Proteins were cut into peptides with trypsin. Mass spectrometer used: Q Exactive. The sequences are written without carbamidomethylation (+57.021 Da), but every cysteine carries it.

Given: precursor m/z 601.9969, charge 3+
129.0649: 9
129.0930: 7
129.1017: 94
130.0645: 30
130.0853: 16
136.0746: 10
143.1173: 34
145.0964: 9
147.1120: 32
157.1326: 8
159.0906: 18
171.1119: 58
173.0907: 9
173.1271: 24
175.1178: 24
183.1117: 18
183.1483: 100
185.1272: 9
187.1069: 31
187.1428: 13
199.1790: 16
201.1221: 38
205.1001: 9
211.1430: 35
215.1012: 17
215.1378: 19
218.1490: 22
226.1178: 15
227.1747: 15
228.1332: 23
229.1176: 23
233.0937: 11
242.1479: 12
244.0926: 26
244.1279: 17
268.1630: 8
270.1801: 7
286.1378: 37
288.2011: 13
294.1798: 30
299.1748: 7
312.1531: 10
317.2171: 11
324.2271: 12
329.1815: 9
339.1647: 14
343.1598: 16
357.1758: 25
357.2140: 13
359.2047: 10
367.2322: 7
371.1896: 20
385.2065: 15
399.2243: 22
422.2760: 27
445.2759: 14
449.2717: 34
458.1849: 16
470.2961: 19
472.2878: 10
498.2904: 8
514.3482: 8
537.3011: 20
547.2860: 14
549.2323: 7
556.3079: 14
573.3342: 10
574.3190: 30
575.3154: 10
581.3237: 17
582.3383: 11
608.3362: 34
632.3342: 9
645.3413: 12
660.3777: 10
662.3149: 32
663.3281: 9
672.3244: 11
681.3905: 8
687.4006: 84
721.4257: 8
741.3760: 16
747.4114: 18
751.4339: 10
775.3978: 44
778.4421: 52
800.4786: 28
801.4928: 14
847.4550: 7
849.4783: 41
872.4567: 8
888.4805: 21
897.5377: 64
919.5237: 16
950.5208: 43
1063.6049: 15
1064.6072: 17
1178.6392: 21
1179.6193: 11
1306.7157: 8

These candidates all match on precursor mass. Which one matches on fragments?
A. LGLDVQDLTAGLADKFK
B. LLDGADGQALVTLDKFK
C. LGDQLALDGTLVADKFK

The answer is A, LGLDVQDLTAGLADKFK. The b and y ion matches total 15 for A, 7 for B and 7 for C.

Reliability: high, 99%
Fragment assignments:
m/z 129.1017: y1-H2O
m/z 130.0853: y1-NH3
m/z 143.1173: a2
m/z 147.1120: y1
m/z 171.1119: b2
m/z 242.1479: int(AGL)
m/z 286.1378: int(GLD)
m/z 294.1798: y2
m/z 343.1598: int(DVQ)
m/z 357.1758: int(QDL)
m/z 385.2065: int(GLDV)
m/z 399.2243: b4
m/z 422.2760: y3
m/z 458.1849: int(DVQD)
m/z 470.2961: a5
m/z 498.2904: b5
m/z 537.3011: y4
m/z 608.3362: y5
m/z 645.3413: y12-NH3 2+
m/z 721.4257: y6
m/z 741.3760: b7
m/z 778.4421: y7
m/z 849.4783: y8
m/z 950.5208: y9
m/z 1063.6049: y10
m/z 1064.6072: y10 isotope
m/z 1178.6392: y11
m/z 1179.6193: b12-NH3